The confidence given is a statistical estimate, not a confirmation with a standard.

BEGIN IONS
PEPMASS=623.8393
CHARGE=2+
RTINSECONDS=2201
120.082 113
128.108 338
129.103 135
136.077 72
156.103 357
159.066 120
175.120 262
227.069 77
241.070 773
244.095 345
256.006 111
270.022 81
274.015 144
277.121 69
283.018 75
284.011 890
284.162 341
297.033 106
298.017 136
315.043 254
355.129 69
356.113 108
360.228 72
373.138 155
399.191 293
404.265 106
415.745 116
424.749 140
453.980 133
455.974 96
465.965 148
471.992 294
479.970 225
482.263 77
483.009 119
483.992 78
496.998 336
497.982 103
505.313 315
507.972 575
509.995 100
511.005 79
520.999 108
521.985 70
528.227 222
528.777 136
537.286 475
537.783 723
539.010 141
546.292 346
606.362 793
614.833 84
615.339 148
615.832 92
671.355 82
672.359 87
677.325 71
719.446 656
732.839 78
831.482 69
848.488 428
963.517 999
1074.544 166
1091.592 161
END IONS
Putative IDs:
1. (+42.01)-LQDELTTTKR	99%
Modifications: acetylation on the N-terminus; Elemental formula: C52H91N15O20; Precursor mass error: +6.1 ppm; Explained intensity: 52%; Cleavages seen: 8 of 9; Protein: Protein phosphatase 1 regulatory subunit 21 (PPP1R21, Q6ZMI0); Residues: 727-736; Organism: Homo sapiens; Order not shown by the fragments: T8-K9
Interpreted peaks:
128.108  a1
156.103  b1
175.120  y1
244.095  int(QD)
284.162  b2
355.129  int(QDE-H2O)
360.228  y6²⁺
373.138  int(QDE)
399.191  b3
404.265  y3
415.745  y7-H2O²⁺
424.749  y7²⁺
482.263  y8²⁺
505.313  y4
537.286  y9-H2O²⁺
537.783  y9-NH3²⁺
546.292  y9²⁺
606.362  y5
614.833  prec-H2O²⁺
719.446  y6
848.488  y7
963.517  y8
1074.544  y9-NH3

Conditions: Sampled organism(s): Homo sapiens. Enzyme used for proteolysis: trypsin. The method of fragmentation was HCD.